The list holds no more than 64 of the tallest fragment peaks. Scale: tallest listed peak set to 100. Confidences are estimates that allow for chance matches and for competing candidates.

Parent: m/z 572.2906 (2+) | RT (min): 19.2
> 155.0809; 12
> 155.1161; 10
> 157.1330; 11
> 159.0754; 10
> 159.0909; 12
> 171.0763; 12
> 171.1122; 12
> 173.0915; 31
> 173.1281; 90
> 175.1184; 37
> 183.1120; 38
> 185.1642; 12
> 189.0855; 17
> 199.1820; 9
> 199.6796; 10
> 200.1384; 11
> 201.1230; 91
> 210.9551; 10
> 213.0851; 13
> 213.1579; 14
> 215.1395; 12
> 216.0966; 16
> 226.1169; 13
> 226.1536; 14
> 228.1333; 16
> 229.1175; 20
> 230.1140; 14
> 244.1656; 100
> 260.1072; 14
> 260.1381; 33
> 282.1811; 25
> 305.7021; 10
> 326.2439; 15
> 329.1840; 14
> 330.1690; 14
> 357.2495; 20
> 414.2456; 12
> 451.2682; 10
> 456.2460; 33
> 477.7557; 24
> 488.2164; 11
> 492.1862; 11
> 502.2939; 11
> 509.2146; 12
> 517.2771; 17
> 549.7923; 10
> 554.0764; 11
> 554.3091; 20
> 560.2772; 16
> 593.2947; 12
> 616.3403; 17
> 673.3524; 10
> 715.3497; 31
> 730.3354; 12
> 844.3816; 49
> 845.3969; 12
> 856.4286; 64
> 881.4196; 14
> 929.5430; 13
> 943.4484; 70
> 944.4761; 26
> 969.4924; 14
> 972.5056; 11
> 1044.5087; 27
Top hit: VTVEMQPDPK
Probability correct: 0.99
Calculated monoisotopic mass: 1142.5642 Da
Backbone bonds with an ion: 7 of 9
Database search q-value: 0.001
Observed mass: 1142.567 Da
Order taken from the database: P7-D8, P9-K10
Explained peaks:
> 155.0809; 12 (?)
> 155.1161; 10 (?)
> 157.1330; 11 (?)
> 159.0754; 10 (?)
> 159.0909; 12 (?)
> 171.0763; 12 (?)
> 171.1122; 12 (?)
> 173.0915; 31 (?)
> 173.1281; 90 (a2)
> 175.1184; 37 (?)
> 183.1120; 38 (b2-H2O)
> 185.1642; 12 (?)
> 189.0855; 17 (?)
> 199.1820; 9 (?)
> 199.6796; 10 (?)
> 200.1384; 11 (?)
> 201.1230; 91 (b2)
> 210.9551; 10 (?)
> 213.0851; 13 (internal PD)
> 213.1579; 14 (?)
> 215.1395; 12 (?)
> 216.0966; 16 (?)
> 226.1169; 13 (internal QP)
> 226.1536; 14 (y2-H2O)
> 228.1333; 16 (?)
> 229.1175; 20 (internal VE)
> 230.1140; 14 (?)
> 244.1656; 100 (y2)
> 260.1072; 14 (internal MQ)
> 260.1381; 33 (?)
> 282.1811; 25 (b3-H2O)
> 305.7021; 10 (?)
> 326.2439; 15 (?)
> 329.1840; 14 (?)
> 330.1690; 14 (internal TVE)
> 357.2495; 20 (?)
> 414.2456; 12 (?)
> 451.2682; 10 (?)
> 456.2460; 33 (y4)
> 477.7557; 24 (?)
> 488.2164; 11 (internal VEMQ)
> 492.1862; 11 (?)
> 502.2939; 11 (?)
> 509.2146; 12 (?)
> 517.2771; 17 (?)
> 549.7923; 10 (?)
> 554.0764; 11 (?)
> 554.3091; 20 (?)
> 560.2772; 16 (b5)
> 593.2947; 12 (?)
> 616.3403; 17 (?)
> 673.3524; 10 (?)
> 715.3497; 31 (y6)
> 730.3354; 12 (?)
> 844.3816; 49 (y7)
> 845.3969; 12 (?)
> 856.4286; 64 (?)
> 881.4196; 14 (?)
> 929.5430; 13 (?)
> 943.4484; 70 (y8)
> 944.4761; 26 (?)
> 969.4924; 14 (?)
> 972.5056; 11 (?)
> 1044.5087; 27 (y9)

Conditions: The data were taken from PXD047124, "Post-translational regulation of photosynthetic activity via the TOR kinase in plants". The sample was obtained from Nicotiana benthamiana. Sample conditions: material: leaf; treatment: biotin labelling; time: 30 min; extract: streptavidin enrichment of biotinylated proteins. The sample was digested using trypsin. The measurements used Q Exactive as the mass spectrometer and HCD for fragmentation.